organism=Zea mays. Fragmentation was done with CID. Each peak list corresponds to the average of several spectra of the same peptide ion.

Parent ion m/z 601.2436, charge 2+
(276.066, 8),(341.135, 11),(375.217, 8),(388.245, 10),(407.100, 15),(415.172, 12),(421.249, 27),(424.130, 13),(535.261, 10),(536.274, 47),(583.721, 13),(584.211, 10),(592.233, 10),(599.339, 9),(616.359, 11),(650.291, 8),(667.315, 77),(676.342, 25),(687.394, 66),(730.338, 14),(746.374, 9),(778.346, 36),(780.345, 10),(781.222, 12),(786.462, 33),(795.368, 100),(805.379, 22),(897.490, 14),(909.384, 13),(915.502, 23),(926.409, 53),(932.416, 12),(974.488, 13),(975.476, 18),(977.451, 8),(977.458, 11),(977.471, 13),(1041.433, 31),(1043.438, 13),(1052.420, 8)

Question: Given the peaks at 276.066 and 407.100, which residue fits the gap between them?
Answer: Gap of 131.034 observed, consistent with residue mass 131.040 for methionine (M).

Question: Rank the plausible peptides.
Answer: C[Carbamidomethyl]DMQMDFVR (prob. 99%)

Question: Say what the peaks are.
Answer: y3 at 421.249, y4 at 536.274, y5 at 667.315, y6 at 795.368, y7 at 926.409, y8 at 1041.433, b2 at 276.066, b3 at 407.100, b6 at 781.222, y5-NH3 at 650.291, y6-NH3 at 778.346, y7-NH3 at 909.384, p-H2O++ at 592.233

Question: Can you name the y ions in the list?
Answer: y3, y4, y5, y6, y7 and y8.

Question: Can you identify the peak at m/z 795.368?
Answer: Peak at m/z 795.368, assigned y6: the last 6 residues (QMDFVR), charge 1+.